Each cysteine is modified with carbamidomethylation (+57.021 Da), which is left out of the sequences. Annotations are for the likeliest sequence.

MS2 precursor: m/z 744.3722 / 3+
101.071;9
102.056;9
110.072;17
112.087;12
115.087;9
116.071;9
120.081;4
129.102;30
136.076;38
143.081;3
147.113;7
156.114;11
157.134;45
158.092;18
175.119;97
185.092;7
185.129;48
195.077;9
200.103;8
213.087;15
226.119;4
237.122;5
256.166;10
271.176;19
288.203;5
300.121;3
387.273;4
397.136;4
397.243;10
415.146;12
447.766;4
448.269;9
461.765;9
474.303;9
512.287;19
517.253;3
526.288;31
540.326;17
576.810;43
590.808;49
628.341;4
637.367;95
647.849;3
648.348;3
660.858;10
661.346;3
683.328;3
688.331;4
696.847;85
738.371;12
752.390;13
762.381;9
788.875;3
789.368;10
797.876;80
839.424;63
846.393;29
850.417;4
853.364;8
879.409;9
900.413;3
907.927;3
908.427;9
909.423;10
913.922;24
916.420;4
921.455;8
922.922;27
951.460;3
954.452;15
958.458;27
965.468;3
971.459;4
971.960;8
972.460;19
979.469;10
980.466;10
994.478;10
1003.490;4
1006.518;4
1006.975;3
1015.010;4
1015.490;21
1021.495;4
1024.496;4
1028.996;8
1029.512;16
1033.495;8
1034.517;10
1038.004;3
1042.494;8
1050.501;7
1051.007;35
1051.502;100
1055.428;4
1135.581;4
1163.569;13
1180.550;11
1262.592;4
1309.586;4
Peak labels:
101.071 → imm. Q
102.056 → imm. E
112.087 → imm. R-17
115.087 → AA-28 internal
136.076 → imm. Y
143.081 → AA internal
157.134 → a2
158.092 → y1-17
175.119 → y1
185.092 → PD-28 internal
185.129 → b2
200.103 → AQ internal
213.087 → PD internal
256.166 → b3
271.176 → y2-17
288.203 → y2
300.121 → PDS internal
387.273 → y3
397.243 → b7(2+)
415.146 → PDSD internal
461.765 → b8(2+)
474.303 → y4
517.253 → y9-18(2+)
526.288 → b9(2+)
540.326 → b5
590.808 → b10(2+)
688.331 → b12-17(2+)
696.847 → b12(2+)
738.371 → p-18(3+)
752.390 → y6
788.875 → b14-18(2+)
789.368 → b14-17(2+)
797.876 → b14(2+)
839.424 → y7
846.393 → y14(2+)
879.409 → b15(2+)
913.922 → b16-18(2+)
922.922 → b16(2+)
954.452 → y8
972.460 → b17(2+)
979.469 → y16-18(2+)
1015.490 → y17-17(2+)
1028.996 → b18(2+)
1033.495 → y9-18
1050.501 → y18-18(2+)
1051.007 → y18-17(2+)
1051.502 → y9
1180.550 → y10
1309.586 → y11
Top hit: IAAQRPREEEPDSDYSVIR, probability 99%
Formula: C94H151N29O34
Calculated monoisotopic mass: 2230.0978 Da
Share of listed intensity explained: 68%
Protein match: CMRF35-like molecule 8 (CD300A, Q9UGN4)
Position in protein: 279-297
Organism: Homo sapiens
Neutral mass: 2230.095 Da
Stretches of unproven order: I1-A2, Q4-R5, P6-R7

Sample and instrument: Sampled organism(s): Homo sapiens. Conditions of this sample: material: peripheral blood mononuclear cells; treatment: inflammatory stimulation; extract: cytoplasmic protein fraction; method: Q Exactive, shotgun LC-MS/MS. Digest: trypsin. The technique used to fragment the peptides was HCD.